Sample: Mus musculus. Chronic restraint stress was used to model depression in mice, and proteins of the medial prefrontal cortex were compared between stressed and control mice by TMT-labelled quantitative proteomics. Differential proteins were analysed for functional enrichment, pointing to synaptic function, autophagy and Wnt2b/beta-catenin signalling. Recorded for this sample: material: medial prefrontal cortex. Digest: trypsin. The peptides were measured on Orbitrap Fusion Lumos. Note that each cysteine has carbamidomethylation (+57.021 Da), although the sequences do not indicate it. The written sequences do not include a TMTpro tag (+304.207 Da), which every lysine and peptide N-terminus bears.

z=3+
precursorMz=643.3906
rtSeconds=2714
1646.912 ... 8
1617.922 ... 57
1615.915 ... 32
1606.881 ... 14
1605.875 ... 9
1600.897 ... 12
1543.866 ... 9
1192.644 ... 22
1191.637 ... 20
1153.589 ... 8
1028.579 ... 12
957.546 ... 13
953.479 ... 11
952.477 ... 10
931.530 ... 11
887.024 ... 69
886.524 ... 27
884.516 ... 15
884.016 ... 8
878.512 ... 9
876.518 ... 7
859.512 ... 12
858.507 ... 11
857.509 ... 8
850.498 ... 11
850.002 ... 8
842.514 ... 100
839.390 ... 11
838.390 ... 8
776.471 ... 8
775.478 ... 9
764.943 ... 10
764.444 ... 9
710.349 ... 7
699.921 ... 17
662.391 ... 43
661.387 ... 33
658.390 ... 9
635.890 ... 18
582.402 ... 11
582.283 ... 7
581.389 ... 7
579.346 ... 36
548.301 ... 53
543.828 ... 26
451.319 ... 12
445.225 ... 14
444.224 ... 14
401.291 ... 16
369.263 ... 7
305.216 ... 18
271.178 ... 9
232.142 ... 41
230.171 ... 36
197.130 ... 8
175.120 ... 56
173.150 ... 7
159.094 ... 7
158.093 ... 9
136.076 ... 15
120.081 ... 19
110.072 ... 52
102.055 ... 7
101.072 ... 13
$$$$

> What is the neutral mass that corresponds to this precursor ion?
Neutral mass = 3 × (m/z − 1.00728) = 1927.150 Da.

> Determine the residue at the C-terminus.
Arginine, written R.

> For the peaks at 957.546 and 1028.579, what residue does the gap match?
It works out to 71.033, which fits alanine (A) (residue mass 71.037).

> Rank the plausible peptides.
- KYADALQEIIR 0.99

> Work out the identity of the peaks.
{"175.120": "y1", "401.291": "y3", "658.390": "y5", "842.514": "y7", "957.546": "y8", "1028.579": "y9", "1191.637": "y10", "369.263": "b1++", "543.828": "b4++", "579.346": "b5++", "635.890": "b6++", "699.921": "b7++", "764.444": "b8++", "158.093": "y1-NH3", "271.178": "y2-NH3", "101.072": "Q immonium", "102.055": "E immonium", "136.076": "Y immonium", "305.216": "tag ion", "764.943": "b8++ isotope", "1192.644": "y10 isotope"}
Probable second peptide in the scan: AGDIITVLEQHPDGR (3+), giving y2 232.142, y4 444.224, b3 548.301, b4 661.387, y7 838.390